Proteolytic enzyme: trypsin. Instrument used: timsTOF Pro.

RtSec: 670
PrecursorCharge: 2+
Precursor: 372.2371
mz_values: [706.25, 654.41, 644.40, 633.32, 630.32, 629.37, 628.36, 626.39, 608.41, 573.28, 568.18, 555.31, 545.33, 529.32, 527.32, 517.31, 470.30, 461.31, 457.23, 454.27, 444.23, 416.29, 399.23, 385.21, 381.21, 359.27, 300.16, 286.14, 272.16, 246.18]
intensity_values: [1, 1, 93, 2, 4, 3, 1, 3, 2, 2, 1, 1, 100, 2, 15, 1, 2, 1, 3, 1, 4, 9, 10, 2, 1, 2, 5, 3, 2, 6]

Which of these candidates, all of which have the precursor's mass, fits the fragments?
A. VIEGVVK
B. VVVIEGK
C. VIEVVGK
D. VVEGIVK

The answer is D. Matches (b and y ions) = 3 for A, 2 for B, 1 for C and 6 for D.

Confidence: very strong
Peak labels: y2 (246.18), y3 (359.27), y4 (416.29), y5 (545.33), y6 (644.40), b4 (385.21), y5-18 (527.32), y6-18 (626.39), int(VEG) (286.14), int(VEGI) (399.23)